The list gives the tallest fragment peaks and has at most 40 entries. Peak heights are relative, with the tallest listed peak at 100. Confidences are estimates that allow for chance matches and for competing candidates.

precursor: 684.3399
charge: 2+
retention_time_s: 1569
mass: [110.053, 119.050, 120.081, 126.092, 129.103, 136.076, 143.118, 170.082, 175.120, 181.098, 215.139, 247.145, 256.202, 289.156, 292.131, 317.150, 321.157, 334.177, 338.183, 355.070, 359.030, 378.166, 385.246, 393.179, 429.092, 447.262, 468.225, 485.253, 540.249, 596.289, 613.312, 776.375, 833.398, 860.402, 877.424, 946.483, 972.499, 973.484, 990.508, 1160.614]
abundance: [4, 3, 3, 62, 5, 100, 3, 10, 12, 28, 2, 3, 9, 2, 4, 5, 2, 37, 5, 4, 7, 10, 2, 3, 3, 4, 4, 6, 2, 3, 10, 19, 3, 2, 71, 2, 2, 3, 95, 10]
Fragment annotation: y1 +R 175.120 | y2 +Y 338.183 | y3 +F 485.253 | y4 +Q 613.312 | y5 +Y 776.375 | y6 +T 877.424 | y7 +I 990.508 | b2 +YK[Malonyl] 378.166 | y2-NH3 321.157 | y3-NH3 468.225 | y4-NH3 596.289 | y6-NH3 860.402 | y7-H2O 972.499 | y7-NH3 973.484 | IT internal 215.139 | YQ internal 292.131 | TYQ internal 393.179 | TYQF internal 540.249 | imm(F) 120.081 | imm(Y) 136.076
Sequence: YK[Malonyl]ITYQFYR - very strong, 99%
Mods: malonylation on K2 | Calculated monoisotopic mass: 1366.6558 Da | Matched intensity: 63% | Cleavages seen: 7 of 8 | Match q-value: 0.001 | Precursor neutral mass: 1366.665 Da | Order not shown by the fragments: Y1-K2

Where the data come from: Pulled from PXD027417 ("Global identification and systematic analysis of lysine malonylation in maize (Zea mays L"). The origin of the sample is Zea mays. Sample conditions: strain: Qingnong-11; material: young leaves; time: four-leaf stage; setting: greenhouse, 25 °C; extract: anti-malonyllysine antibody enrichment of tryptic peptides. The protease here was trypsin. The peptide ions were fragmented by HCD; the mass spectrometer was Q Exactive Plus.